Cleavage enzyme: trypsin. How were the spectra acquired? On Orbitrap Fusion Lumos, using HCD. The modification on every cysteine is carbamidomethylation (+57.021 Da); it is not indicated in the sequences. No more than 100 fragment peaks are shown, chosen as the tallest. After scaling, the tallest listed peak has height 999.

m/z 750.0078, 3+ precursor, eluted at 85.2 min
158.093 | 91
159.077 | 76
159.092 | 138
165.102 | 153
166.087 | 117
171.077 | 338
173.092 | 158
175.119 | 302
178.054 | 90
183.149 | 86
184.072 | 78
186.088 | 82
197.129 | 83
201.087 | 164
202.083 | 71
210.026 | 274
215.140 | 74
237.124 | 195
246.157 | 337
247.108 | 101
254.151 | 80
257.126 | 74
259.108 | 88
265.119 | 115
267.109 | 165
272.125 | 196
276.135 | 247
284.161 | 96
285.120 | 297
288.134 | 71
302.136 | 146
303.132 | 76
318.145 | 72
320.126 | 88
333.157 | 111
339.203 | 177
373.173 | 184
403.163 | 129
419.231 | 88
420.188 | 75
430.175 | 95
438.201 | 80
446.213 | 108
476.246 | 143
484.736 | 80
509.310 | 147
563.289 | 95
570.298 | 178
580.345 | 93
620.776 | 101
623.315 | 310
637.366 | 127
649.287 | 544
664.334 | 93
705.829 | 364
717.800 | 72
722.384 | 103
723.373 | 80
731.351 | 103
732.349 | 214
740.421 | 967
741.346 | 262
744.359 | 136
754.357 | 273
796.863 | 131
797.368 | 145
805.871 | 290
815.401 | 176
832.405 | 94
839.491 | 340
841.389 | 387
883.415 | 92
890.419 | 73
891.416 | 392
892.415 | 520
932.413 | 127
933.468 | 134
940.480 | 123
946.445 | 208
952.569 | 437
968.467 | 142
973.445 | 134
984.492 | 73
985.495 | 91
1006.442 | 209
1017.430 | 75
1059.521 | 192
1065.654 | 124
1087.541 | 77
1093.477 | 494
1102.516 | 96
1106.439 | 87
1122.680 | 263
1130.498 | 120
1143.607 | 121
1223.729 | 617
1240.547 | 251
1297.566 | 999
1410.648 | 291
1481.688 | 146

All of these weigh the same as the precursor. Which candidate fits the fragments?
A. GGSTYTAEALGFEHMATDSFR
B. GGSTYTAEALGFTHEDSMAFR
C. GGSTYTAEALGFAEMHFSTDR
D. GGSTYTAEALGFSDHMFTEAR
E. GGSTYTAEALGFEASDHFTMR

D, i.e. GGSTYTAEALGFSDHMFTEAR. How many b and y ions does each candidate match? 15 for A, 15 for B, 15 for C, 22 for D and 15 for E.

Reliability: very high
Peak annotations:
158.09  y1-NH3
175.12  y1
184.07  b3-H2O
202.08  b3
246.16  y2
272.13  AEA internal
285.12  b4-H2O
302.14  TAE internal
303.13  b4
373.17  TAEA internal
446.21  y7++
476.25  y4
620.78  y10++
623.32  y5
649.29  y11++
705.83  y12++
732.35  y13-H2O++
741.35  y13++
754.36  y6
796.86  y14-H2O++
797.37  y14-H2O++ iso1
805.87  y14++
841.39  y15++
891.42  y7
973.45  y17++
1006.44  y8
1093.48  y9
1240.55  y10
1297.57  y11
1410.65  y12
1481.69  y13